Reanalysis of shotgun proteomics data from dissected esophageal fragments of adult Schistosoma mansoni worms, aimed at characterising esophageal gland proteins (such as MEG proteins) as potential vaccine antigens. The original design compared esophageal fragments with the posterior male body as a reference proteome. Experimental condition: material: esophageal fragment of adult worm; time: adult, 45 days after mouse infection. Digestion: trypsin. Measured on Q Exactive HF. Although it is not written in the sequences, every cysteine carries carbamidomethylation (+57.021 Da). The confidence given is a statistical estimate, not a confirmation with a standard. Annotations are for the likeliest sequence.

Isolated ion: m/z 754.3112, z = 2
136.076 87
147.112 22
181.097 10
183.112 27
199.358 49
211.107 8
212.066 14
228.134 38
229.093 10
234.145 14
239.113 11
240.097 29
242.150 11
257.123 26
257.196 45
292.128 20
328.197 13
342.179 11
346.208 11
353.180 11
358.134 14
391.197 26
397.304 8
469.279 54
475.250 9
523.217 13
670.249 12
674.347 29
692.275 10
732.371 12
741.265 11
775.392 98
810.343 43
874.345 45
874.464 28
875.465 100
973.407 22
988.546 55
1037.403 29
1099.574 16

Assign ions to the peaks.
y1 (147.112), y2 (234.145), y4 (523.217), y5 (670.249), y7 (874.345), y8 (1037.403), b2 (228.134), b3 (342.179), y7-CH4SO (810.343), y8-CH4SO (973.407), b2-NH3 (211.107), int NNE (358.134), Y immonium (136.076)

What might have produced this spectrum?
LNNEYGFM[+15.9949]CESK (prob. 99%)
Probably mixed in: VYQQLVTAQEQAK [z=2] - y3 (346.208), b3 (391.197), y4 (475.250), y6 (674.347), y7 (775.392), y8 (874.464)